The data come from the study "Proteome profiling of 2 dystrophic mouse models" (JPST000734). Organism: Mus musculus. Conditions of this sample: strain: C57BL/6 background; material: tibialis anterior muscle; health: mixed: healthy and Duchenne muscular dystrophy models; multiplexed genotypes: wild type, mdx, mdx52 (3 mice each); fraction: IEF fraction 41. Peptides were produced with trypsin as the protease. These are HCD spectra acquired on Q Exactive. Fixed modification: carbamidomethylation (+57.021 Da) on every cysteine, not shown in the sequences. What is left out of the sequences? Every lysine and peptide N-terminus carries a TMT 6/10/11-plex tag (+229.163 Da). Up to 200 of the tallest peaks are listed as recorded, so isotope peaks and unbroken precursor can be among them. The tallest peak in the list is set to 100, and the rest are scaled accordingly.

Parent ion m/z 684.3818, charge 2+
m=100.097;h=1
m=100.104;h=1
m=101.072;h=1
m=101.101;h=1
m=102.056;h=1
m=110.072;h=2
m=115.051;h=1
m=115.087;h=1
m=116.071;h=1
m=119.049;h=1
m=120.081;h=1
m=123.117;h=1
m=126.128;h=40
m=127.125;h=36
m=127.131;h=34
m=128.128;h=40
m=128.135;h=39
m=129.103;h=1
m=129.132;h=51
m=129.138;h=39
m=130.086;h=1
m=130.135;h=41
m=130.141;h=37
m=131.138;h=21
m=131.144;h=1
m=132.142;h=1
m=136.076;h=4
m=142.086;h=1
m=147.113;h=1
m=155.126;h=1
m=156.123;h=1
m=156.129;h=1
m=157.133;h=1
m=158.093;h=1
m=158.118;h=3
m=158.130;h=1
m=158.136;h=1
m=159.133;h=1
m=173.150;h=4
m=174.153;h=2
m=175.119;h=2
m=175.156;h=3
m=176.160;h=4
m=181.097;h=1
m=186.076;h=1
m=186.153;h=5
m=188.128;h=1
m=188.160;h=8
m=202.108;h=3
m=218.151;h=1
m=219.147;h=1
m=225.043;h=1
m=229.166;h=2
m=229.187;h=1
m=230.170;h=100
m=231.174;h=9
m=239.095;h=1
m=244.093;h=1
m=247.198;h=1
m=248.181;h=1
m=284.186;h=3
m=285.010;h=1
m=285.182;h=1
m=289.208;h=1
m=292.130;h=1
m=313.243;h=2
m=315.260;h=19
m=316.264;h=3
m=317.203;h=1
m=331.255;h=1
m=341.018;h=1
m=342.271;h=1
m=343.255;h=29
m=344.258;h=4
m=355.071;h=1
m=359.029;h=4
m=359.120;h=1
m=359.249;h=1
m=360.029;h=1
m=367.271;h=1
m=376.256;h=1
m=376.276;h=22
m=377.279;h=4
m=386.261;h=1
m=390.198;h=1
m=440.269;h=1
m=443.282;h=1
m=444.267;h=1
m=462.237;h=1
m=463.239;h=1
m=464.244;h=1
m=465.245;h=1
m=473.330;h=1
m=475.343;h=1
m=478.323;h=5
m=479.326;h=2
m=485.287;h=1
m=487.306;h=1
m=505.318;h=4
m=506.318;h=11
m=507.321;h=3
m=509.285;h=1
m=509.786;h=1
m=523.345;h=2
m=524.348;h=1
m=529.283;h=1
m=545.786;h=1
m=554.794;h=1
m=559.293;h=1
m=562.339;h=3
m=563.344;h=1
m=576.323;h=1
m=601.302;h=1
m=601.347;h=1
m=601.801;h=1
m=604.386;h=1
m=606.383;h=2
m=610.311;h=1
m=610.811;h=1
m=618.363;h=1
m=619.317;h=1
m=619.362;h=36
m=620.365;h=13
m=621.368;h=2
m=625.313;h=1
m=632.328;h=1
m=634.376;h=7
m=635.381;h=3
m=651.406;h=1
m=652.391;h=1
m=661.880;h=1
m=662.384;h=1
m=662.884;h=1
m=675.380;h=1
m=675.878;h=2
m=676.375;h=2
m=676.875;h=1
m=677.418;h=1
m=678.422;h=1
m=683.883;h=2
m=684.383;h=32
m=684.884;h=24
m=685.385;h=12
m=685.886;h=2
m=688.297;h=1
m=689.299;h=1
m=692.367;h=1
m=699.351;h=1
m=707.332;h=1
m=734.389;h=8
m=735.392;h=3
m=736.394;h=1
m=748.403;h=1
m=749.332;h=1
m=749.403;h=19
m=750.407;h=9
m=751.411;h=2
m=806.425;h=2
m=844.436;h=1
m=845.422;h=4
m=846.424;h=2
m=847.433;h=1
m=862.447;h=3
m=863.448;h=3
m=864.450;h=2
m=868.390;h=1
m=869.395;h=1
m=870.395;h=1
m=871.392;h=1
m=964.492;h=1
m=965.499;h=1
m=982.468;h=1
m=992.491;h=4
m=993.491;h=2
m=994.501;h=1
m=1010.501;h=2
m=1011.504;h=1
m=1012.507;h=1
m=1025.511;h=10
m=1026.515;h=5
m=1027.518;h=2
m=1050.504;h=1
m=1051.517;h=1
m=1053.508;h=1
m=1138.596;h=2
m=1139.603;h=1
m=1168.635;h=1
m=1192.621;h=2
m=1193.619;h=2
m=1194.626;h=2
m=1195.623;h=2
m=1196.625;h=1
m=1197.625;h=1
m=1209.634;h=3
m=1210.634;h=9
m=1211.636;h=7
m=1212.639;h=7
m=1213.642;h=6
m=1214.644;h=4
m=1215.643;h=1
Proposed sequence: LYQDGGEK
Confidence: 99%
Molecular formula: C55[13C]8H100N12[15N]2O19
Calculated mass: 1366.7498 Da
Backbone bonds with an ion: 7 of 7
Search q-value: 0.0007
Protein: Oxidoreductase-like domain-containing protein 1 (Oxld1, Q9CR10)
Neutral mass: 1366.749 Da
Stretches of unproven order: none
Fragment annotation: 376.276 (y(1)) | 505.318 (y(2)) | 562.339 (y(3)) | 619.362 (y(4)) | 734.389 (y(5)) | 862.447 (y(6)) | 1025.511 (y(7)) | 343.255 (b(1)) | 506.318 (b(2)) | 634.376 (b(3)) | 749.403 (b(4)) | 806.425 (b(5)) | 863.448 (b(6)) | 992.491 (b(7)) | 359.249 (y(1)-NH3) | 487.306 (y(2)-H2O) | 601.347 (y(4)-H2O) | 844.436 (y(6)-H2O) | 315.260 (a(1)) | 478.323 (a(2)) | 606.383 (a(3)) | 964.492 (a(7)) | 675.380 (precursor-H2O++) | 684.383 (precursor++) | 115.051 (int. GG) | 244.093 (int. QD) | 292.130 (int. YQ) | 359.120 (int. DGGE) | 101.072 (Q immonium) | 102.056 (E immonium) | 136.076 (Y immonium) | 230.170 (intact tag) | 126.128 (reporter ion) | 127.125 (reporter ion) | 127.131 (reporter ion) | 128.128 (reporter ion) | 128.135 (reporter ion) | 129.132 (reporter ion) | 129.138 (reporter ion) | 130.135 (reporter ion) | 130.141 (reporter ion) | 131.138 (reporter ion) | 131.144 (reporter ion) | 132.142 (reporter ion M+1) | 231.174 (intact tag M+1) | 316.264 (a(1) M+1) | 344.258 (b(1) M+1) | 377.279 (y(1) M+1) | 479.326 (a(2) M+1) | 507.321 (b(2) M+1) | 563.344 (y(3) M+1) | 620.365 (y(4) M+1) | 621.368 (y(4) M+2) | 635.381 (b(3) M+1) | 684.884 (precursor++ M+1) | 685.385 (precursor++ M+2) | 685.886 (precursor++ M+3) | 735.392 (y(5) M+1) | 736.394 (y(5) M+2) | 750.407 (b(4) M+1) | 751.411 (b(4) M+2) | 864.450 (b(6) M+1) | 965.499 (a(7) M+1) | 993.491 (b(7) M+1) | 994.501 (b(7) M+2) | 1026.515 (y(7) M+1) | 1027.518 (y(7) M+2)